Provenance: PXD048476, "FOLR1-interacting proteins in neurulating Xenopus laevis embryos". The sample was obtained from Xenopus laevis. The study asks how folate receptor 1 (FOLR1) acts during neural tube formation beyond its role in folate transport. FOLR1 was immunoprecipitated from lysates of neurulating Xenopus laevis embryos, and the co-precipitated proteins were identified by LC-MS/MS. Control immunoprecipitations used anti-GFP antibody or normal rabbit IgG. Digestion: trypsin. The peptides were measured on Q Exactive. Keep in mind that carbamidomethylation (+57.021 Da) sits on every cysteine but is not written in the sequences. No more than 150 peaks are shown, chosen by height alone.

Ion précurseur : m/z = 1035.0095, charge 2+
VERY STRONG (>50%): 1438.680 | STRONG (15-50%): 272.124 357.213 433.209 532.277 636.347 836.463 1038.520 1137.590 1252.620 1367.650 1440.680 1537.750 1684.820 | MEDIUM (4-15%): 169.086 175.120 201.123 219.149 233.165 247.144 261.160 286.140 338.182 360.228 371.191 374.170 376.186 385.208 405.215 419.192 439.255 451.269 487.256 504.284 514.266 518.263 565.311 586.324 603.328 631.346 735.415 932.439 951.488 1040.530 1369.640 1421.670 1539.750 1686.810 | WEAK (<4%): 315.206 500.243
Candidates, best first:
#1 VGDIFVADDVSDTVANIYR - 99%
Mods: none; Neutral mass: 2068.004 Da; Residues whose order the peaks leave open: V1-D3
Peak identities: 1438.680 y13+; 1038.520 y9+; 272.124 b3+; 1367.650 y12+; 1537.750 y14+; 532.277 b5+; 357.213 a4+; 1684.820 y15+; 1252.620 y11+; 1137.590 y10+; 836.463 y7+; 636.347 y5+; 433.209 int. GDIF; 504.284 a5+; 385.208 b4+; 261.160 int. IF; 286.140 int. GDI; 338.182 y2+; 247.144 int. FV; 360.228 int. IFV; 951.488 y8+; 631.346 b6+; 565.311 y4+; 219.149 int. FV-CO; 175.120 y1+; 735.415 y6+; 201.123 int. TV; 514.266 b5-H2O+; 233.165 int. IF-CO; 451.269 y3+; 932.439 b9+; 376.186 int. DIF